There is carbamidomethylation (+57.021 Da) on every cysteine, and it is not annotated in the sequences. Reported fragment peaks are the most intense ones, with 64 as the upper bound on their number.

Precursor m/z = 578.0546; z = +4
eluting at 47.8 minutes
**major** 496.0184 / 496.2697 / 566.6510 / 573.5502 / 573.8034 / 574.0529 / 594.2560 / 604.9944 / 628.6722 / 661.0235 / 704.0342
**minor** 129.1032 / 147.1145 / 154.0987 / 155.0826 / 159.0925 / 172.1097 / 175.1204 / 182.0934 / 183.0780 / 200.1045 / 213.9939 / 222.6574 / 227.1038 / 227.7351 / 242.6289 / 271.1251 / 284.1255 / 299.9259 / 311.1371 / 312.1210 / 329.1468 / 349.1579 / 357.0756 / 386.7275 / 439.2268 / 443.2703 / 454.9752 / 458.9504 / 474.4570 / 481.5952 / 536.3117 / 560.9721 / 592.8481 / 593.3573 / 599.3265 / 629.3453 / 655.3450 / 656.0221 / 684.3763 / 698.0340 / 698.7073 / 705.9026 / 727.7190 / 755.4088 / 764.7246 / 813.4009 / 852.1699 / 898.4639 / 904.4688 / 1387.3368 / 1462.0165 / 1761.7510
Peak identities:
y1 +R 175.12
y3 2+ +LR 222.66
y6 2+ +AQE 386.73
y7 2+ +I 443.27
y8 2+ +W 536.31
y9 2+ +I 592.85
y11 2+ +PE 705.90
y13 3+ +MR 566.65
y14 3+ +D 604.99
y15 3+ +A 628.67
y16 3+ +P 661.02
y16 4+ 496.02
y17 3+ +E 704.03
y18 3+ +A 727.72
b2 +QA 200.10
b3 +E 329.15
b2-H2O 182.09
b2-NH3 183.08
b3-H2O 311.14
b3-NH3 312.12
b6-H2O 594.26
a2 172.11
precursor-H2O 4+ 573.55
precursor-NH3 4+ 573.80
EP internal 227.10
PAD internal 284.13
imm(W) 159.09
y16 4+ M+1 496.27
precursor-NH3 4+ M+1 574.05
Matches:
1) QAEPADMRPEIWIAQELRR: high, 99%
Modified residues: none | Theoretical neutral mass: 2308.1746 Da | Error: +6.3 ppm | Share of listed intensity explained: 83% | Bonds covered: 13 of 18 | Protein match: Bcl-2-like protein 11 (BCL2L11, O43521) | Location: 136-154 | Species: Homo sapiens | Precursor neutral mass: 2308.189 Da | Order not fixed by the main ion series: M7-R8, P9-E10, A14-E16, L17-R18

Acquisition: Derived from Homo sapiens. Proteins were proteolysed with trypsin. Fragmented using HCD.